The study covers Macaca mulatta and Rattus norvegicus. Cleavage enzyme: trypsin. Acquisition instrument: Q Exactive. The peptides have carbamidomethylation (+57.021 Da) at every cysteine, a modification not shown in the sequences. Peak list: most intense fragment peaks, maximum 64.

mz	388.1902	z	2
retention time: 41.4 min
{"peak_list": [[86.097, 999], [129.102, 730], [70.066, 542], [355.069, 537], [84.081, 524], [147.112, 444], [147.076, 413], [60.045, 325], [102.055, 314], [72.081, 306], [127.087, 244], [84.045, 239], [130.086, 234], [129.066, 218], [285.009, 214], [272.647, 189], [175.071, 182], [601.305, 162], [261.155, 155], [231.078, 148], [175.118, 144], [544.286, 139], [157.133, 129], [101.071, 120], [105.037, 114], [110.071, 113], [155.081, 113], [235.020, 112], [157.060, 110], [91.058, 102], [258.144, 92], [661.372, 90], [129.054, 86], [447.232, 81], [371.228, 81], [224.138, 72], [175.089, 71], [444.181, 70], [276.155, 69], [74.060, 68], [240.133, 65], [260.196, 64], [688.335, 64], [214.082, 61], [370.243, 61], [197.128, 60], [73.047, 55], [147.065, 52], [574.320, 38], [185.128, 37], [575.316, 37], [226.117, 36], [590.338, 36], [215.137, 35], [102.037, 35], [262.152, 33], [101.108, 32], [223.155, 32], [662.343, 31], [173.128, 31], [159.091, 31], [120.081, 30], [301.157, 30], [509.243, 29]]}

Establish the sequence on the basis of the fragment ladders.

Precursor at m/z 388.1902 and 2+, hence neutral mass 774.366 Da.

y ions read from the C-terminal end; the starting point is water plus a proton (19.018):
y1 147.112: +128.094 = K
y2 261.155: +114.043 = N
y3 447.232: +186.077 = W
y4 544.286: +97.054 = P
y5 601.305: +57.019 = G
y6 688.335: +87.030 = S
Beyond the last y ion, up to the whole peptide (MH+): 87.04 = S

Match: SSGPWNK, calculated mass 774.366 Da.

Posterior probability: 99%
Explained peaks: 147.112: y1 | 261.155: y2 | 447.232: y3 | 544.286: y4 | 272.647: y4²⁺ | 601.305: y5 | 301.157: y5²⁺ | 688.335: y6 | 175.071: b2 | 129.102: y1-H2O | 130.086: y1-NH3 | 157.060: b2-H2O | 214.082: b3-H2O | 60.045: a1 | 147.076: a2 | 70.066: imm P | 84.081: imm K-NH3 | 101.108: imm K | 159.091: imm W